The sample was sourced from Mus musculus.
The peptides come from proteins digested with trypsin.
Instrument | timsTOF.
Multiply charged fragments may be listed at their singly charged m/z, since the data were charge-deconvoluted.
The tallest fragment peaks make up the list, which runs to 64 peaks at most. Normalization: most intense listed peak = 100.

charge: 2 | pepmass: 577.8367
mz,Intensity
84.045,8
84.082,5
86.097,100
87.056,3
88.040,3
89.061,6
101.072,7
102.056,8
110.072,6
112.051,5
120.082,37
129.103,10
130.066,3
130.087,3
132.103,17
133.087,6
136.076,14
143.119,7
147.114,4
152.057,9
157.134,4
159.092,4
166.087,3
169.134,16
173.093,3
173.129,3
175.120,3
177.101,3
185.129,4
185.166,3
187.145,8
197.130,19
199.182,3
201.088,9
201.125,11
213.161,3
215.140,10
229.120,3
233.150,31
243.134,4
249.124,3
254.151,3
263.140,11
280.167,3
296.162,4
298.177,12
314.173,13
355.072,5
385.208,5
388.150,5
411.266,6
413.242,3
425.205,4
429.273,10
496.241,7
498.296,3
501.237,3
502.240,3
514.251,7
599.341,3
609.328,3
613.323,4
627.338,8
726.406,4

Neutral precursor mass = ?
1153.659 Da. Working: subtract the proton mass 1.00728 from the m/z, then multiply by 2.

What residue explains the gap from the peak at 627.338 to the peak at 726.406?
The gap is 99.068, which matches valine (V), residue mass 99.068.

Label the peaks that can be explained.
84.05 -> Imm-E-H2O, 86.10 -> Imm-L/I, 102.06 -> a1, 132.10 -> y1, 157.13 -> int. AL-CO, 169.13 -> int. VP-CO, 173.09 -> a2, 173.13 -> int. VT-CO, 185.13 -> int. AL, 185.17 -> int. LV-CO, 197.13 -> int. VP, 201.09 -> b2, 201.13 -> int. VT, 213.16 -> int. LV, 215.14 -> y2-H2O, 233.15 -> y2, 243.13 -> int. LE, 280.17 -> int. PVT-H2O, 296.16 -> b3-H2O, 298.18 -> int. PVT, 314.17 -> b3, 385.21 -> int. ALEA, 411.27 -> y4-H2O, 413.24 -> int. EALV, 425.21 -> b4-H2O, 429.27 -> y4, 496.24 -> b5-H2O, 514.25 -> b5, 599.34 -> a6, 609.33 -> b6-H2O, 627.34 -> b6, 726.41 -> b7

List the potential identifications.
EALEALVPVTI
Probability correct: 99%

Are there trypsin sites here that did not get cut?
There are none.